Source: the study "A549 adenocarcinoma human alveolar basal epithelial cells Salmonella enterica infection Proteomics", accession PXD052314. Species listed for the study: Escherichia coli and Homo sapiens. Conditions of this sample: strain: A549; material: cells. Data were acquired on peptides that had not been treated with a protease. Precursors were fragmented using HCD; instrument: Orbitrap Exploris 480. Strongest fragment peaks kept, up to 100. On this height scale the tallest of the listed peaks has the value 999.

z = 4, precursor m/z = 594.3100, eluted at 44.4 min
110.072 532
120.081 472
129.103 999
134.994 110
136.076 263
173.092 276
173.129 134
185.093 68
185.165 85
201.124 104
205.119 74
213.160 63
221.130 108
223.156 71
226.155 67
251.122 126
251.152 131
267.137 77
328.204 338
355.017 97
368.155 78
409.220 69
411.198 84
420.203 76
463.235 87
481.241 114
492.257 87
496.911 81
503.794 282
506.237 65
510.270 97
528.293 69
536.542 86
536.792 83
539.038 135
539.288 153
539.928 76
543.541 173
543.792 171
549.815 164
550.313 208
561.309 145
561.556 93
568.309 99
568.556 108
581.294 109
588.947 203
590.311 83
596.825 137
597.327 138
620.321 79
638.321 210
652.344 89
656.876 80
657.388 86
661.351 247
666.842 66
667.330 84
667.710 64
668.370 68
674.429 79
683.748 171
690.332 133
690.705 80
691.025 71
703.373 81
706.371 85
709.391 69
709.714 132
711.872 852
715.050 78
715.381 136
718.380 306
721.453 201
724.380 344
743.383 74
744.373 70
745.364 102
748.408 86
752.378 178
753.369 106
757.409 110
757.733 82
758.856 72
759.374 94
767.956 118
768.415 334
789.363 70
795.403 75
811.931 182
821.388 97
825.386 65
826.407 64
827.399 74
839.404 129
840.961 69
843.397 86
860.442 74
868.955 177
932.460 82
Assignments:
- 503.79: y8^2
- 561.31: y9^2 +D
- 596.83: y10^2 +A
- 661.35: y11^2 +E
- 711.87: y12^2 +T
- 768.42: y13^2 +L
- 811.93: y14^2 +S
- 868.96: y15^2 +N
- 251.15: b2 +HL
- 409.22: b4 +GT
- 510.27: b5 +T
- 638.32: b6 +Q
- 752.38: b7 +N
- 839.40: b8 +S
- 420.20: b8^2
- 652.34: y11-H2O^2
- 860.44: y15-NH3^2
- 492.26: b5-H2O
- 620.32: b6-H2O
- 821.39: b8-H2O
- 411.20: b8-H2O^2
- 827.40: b15-H2O^2
- 223.16: a2
- 724.38: a7
- 110.07: immonium H
- 120.08: immonium F
- 597.33: y10^2 13C
Potential peptides:
#1 HLGTTQNSLTEADFRELGRKT (prob. 99%)
Mass error: +3.0 ppm
Share of listed intensity explained: 38%
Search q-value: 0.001
Protein's organism: Homo sapiens
Measured neutral mass: 2373.211 Da